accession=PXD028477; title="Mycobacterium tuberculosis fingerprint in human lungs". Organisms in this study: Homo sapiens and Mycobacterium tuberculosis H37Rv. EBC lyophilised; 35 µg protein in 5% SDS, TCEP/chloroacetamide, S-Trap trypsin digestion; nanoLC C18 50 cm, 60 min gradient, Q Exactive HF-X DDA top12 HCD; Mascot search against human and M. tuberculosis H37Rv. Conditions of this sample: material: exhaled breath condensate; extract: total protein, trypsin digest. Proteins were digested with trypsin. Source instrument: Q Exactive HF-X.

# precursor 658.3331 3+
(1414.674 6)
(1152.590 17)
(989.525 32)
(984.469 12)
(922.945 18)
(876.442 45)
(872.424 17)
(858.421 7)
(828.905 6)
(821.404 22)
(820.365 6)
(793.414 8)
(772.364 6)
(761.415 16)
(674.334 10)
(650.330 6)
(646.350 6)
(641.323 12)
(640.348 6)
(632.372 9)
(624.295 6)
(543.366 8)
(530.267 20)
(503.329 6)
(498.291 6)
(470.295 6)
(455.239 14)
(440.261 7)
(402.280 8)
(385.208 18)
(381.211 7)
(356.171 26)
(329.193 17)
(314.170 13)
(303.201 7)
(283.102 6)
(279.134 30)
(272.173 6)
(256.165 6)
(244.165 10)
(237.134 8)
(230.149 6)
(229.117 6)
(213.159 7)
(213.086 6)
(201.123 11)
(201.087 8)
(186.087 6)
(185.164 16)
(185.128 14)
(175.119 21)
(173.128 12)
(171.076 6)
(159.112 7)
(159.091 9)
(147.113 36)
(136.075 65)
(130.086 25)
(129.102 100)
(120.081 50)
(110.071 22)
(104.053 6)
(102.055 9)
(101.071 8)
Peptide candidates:
1. KTSLEDFYLDEERTVK	almost certain, 99%
Bonds covered: 13 of 15
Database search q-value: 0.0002
From protein: Pigment epithelium-derived factor (SERPINF1, Q95121)
Protein's organism: Bos taurus
Neutral mass: 1971.977 Da
Order taken from the database: R13-V15
Fragment assignments: 147.113 = y1 | 503.329 = y4 | 632.372 = y5 | 761.415 = y6 | 381.211 = y6++ | 876.442 = y7 | 989.525 = y8 | 1152.590 = y9 | 650.330 = y10++ | 1414.674 = y11 | 772.364 = y12++ | 828.905 = y13++ | 872.424 = y14++ | 922.945 = y15++ | 230.149 = b2 | 674.334 = b6 | 821.404 = b7 | 984.469 = b8 | 129.102 = y1-H2O | 130.086 = y1-NH3 | 858.421 = y7-H2O | 641.323 = y10-H2O++ | 173.128 = int(SL-CO) | 201.123 = int(SL) | 229.117 = int(LD) | 102.055 = immonium E | 120.081 = immonium F | 136.075 = immonium Y